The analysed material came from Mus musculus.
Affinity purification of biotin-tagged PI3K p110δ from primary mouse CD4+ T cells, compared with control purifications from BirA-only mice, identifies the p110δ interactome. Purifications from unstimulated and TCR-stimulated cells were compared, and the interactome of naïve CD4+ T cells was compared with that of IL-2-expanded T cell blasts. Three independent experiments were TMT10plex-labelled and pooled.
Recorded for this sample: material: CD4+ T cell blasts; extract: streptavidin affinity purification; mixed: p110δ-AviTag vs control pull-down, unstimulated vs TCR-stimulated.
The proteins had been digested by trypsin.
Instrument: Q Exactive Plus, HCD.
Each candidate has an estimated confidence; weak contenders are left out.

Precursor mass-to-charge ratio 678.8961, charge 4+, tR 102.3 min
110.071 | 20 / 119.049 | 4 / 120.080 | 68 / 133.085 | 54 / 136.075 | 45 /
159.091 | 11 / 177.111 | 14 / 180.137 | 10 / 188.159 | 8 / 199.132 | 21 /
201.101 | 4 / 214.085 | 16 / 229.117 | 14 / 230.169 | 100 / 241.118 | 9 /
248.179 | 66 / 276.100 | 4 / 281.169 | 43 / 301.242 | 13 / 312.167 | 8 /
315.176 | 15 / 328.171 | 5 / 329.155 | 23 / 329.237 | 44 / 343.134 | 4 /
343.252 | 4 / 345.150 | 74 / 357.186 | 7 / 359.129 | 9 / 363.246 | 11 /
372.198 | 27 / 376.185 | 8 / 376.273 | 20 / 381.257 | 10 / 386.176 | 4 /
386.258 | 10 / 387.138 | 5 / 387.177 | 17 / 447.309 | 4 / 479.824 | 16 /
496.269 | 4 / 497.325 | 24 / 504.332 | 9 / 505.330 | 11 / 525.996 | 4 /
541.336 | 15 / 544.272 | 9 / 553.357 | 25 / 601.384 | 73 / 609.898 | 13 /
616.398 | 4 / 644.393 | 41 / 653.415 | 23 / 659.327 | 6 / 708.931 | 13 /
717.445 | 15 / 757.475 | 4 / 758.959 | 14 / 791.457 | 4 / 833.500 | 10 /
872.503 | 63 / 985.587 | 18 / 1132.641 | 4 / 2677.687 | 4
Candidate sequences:
- [TMT6plex]-VPAFLDLFM[Oxidation]QSLFK[TMT6plex]PGAK[TMT6plex]	high
Theoretical neutral mass: 2711.5693 Da | Precursor error: -5.2 ppm | Intensity explained: 48% | Backbone bonds with an ion: 15 of 17 | Organism: Mus musculus | Observed mass: 2711.555 Da
Assignments: cleaved tag (230.169), y4 (601.384), imm. F (120.080), b6 (872.503), b1 (329.237), b4 (644.393), y6^2 (553.357), b3 (497.325), y8^2 (653.415), y1 (376.273), b7 (985.587), y5^2 (479.824), y9^2 (717.445), y7^2 (609.898), a1 (301.242), y9-NH3^2 (708.931), y3 (504.332), internal PAFLD (544.272), internal FLD (376.185), b5 (757.475), y2 (447.309), a4 (616.398)